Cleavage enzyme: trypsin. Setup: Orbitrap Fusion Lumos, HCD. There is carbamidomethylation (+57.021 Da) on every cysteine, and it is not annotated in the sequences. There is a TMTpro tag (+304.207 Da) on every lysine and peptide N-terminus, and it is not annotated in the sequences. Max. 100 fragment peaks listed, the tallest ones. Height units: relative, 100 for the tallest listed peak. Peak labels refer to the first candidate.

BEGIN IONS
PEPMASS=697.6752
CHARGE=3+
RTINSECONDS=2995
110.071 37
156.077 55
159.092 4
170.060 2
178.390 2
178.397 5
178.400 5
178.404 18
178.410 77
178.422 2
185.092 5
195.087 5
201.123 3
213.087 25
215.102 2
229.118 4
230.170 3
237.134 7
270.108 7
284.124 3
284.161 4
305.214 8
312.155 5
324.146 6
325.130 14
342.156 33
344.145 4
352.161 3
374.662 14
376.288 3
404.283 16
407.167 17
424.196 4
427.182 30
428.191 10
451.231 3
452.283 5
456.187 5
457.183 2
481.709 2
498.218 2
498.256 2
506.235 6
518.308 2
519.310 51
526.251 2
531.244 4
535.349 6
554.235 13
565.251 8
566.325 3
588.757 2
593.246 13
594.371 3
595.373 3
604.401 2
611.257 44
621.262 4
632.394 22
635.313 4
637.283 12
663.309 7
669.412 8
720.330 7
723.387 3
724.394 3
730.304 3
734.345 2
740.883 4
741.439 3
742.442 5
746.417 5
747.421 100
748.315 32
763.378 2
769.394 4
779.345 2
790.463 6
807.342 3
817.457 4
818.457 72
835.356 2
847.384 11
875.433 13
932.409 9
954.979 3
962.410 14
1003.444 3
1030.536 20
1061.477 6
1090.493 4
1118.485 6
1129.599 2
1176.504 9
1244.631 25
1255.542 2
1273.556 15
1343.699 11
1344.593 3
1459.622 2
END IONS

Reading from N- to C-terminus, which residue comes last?
Histidine [H].

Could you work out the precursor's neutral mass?
That works out to 2090.004 Da: (m/z − 1.00728) × 3.

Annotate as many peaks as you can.
747.421: b4, 818.457: b5, 156.077: y1, 519.310: b2, 611.257: y5, 110.071: imm. H, 342.156: y2, 748.315: y6, 427.182: int. PDVD, 1244.631: b9, 213.087: int. PD, 632.394: b3, 1030.536: b7, 407.167: int. HGPD, 404.283: b1, 1273.556: y11, 374.662: y6^2, 962.410: y8, 593.246: y5-H2O, 554.235: y4, 875.433: b14^2, 637.283: y11^2, 1343.699: b10, 847.384: y7, 1176.504: y10, 305.214: tag ion, 663.309: int. PDVDVH, 270.108: int. GPD, 237.134: int. VH, 790.463: a5, 1061.477: y9, 324.146: y2-H2O, 185.092: int. PD-CO, 195.087: int. HG, 312.155: int. PDV, 456.187: int. GPDW, 769.394: b12^2, 424.196: y7^2, 159.092: imm. W, 344.145: int. DID, 229.118: int. DI, 531.244: y9^2, 740.883: b11^2, 376.288: a1, 352.161: int. DVH, 1344.593: y12, 201.123: int. DI-CO, 284.124: int. DAP, 451.231: int. VDVH, 1459.622: y13, 604.401: a3, 457.183: y3, 1255.542: y11-H2O, 1129.599: b8, 526.251: int. PDVDV, 481.709: y8^2, 588.757: y10^2, 215.102: int. DV

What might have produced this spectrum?
VDIDAPDVDVHGPDWH (99%)